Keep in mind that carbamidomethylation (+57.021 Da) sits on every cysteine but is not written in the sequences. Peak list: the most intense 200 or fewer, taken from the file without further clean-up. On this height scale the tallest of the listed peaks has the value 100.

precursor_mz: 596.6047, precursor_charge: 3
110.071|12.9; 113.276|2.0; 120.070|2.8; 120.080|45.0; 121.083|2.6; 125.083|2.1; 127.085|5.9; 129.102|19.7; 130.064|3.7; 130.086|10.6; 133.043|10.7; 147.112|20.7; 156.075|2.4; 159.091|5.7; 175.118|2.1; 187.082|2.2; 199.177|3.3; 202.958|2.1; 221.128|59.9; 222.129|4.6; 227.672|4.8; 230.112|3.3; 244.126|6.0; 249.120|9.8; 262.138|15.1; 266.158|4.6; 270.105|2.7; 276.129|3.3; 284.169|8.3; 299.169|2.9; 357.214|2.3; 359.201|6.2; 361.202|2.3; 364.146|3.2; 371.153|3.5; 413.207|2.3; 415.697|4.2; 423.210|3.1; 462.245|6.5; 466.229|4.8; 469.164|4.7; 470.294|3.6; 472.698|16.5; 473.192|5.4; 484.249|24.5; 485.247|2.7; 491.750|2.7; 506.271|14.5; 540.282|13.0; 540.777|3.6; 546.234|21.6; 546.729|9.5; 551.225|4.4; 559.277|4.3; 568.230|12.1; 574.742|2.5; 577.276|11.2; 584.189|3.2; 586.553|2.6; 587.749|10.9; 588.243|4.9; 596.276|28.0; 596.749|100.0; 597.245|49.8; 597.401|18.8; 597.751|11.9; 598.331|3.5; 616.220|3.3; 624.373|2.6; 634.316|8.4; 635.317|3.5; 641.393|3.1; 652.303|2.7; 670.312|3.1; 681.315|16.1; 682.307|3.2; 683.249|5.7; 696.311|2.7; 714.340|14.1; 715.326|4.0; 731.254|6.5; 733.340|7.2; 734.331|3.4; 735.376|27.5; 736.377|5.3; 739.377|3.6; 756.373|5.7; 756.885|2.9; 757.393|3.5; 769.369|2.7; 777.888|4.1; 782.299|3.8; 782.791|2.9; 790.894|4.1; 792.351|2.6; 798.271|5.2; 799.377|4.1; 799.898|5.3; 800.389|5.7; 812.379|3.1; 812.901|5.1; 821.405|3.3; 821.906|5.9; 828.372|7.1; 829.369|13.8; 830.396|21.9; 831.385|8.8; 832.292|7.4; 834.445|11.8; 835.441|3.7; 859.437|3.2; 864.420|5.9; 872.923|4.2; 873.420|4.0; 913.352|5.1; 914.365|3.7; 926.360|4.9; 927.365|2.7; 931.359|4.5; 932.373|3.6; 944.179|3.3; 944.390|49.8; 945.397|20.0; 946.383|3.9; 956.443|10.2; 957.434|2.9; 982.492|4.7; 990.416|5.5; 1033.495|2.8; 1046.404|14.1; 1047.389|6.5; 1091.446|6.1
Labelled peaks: 147.112 y1 +K, 559.277 y4 +PWE, 733.340 y6 +SS, 830.396 y7 +P, 415.697 y7 2+, 990.416 y8 +C, 270.105 b3 +GPD, 371.153 b4 +T, 670.312 b6 +LW, 129.102 y1-H2O, 130.086 y1-NH3, 715.326 y6-H2O, 812.379 y7-H2O, 551.225 y9-NH3 2+, 466.229 b5-H2O, 652.303 b6-H2O, 127.085 a2, 133.043 imm C(cam), 159.091 imm W
Rank 1: GPDTLWQCPSSPWEK
Probability: 90%
Close rivals: none close
PTMs: only the fixed ones; Molecular formula: C80H114N20O25S; Calculated monoisotopic mass: 1786.7985 Da; Mass error: -3.5 ppm; Share of listed intensity explained: 13%; Bonds covered: 8 of 14; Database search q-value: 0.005; Stretches of unproven order: G1-D3, L5-W6, P12-E14
Probably co-isolated: SEHDVLFQVTQFPSR [z=3] - 175.118 y1, 359.201 y3, 469.164 b4, 568.230 b5, 681.315 b6

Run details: The sample originates from Homo sapiens. Sample conditions: material: colon biopsy tissue; clinical group: severe ulcerative colitis; treatment: none (no infliximab history). enzyme=trypsin. Spectra were recorded on Orbitrap Exploris 480 using HCD fragmentation.